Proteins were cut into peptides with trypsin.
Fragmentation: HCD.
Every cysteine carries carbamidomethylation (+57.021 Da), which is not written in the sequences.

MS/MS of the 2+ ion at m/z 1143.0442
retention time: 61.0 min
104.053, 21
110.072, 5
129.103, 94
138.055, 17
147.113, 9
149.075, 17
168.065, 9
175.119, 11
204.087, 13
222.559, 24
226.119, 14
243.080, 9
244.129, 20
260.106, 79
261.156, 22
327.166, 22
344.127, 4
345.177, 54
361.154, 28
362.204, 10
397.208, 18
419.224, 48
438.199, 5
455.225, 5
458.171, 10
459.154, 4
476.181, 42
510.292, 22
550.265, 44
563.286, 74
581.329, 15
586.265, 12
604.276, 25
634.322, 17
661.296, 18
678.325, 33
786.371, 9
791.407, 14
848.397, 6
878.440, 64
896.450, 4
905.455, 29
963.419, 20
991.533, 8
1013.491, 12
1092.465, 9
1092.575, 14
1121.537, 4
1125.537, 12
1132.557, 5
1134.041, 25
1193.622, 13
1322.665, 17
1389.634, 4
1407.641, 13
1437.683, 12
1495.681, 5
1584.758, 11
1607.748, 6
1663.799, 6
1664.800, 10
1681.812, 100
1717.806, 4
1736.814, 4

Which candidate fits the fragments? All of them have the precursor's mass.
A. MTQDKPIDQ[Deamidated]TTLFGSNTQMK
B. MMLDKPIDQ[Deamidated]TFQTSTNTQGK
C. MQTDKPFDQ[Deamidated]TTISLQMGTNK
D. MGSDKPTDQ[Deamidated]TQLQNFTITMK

Answer: C

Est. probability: 99%
Fragment annotation: [(147.113, "y1"), (261.156, "y2"), (362.204, "y3"), (419.224, "y4"), (550.265, "y5"), (678.325, "y6"), (791.407, "y7"), (878.440, "y8"), (991.533, "y9"), (1092.575, "y10"), (1193.622, "y11"), (1322.665, "y12"), (1437.683, "y13"), (1584.758, "y14"), (1681.812, "y15"), (905.455, "y16++"), (1013.491, "y18++"), (260.106, "b2"), (361.154, "b3"), (476.181, "b4"), (604.276, "b5"), (848.397, "b7"), (963.419, "b8"), (1092.465, "b9"), (1407.641, "b12"), (1607.748, "b14"), (129.103, "y1-H2O"), (244.129, "y2-NH3"), (345.177, "y3-NH3"), (661.296, "y6-NH3"), (1663.799, "y15-H2O"), (896.450, "y16-H2O++"), (243.080, "b2-NH3"), (344.127, "b3-NH3"), (458.171, "b4-H2O"), (459.154, "b4-NH3"), (586.265, "b5-H2O"), (1389.634, "b12-H2O"), (1717.806, "b15-H2O"), (1134.041, "precursor-H2O++"), (104.053, "imm. M"), (1664.800, "y15-H2O iso1")]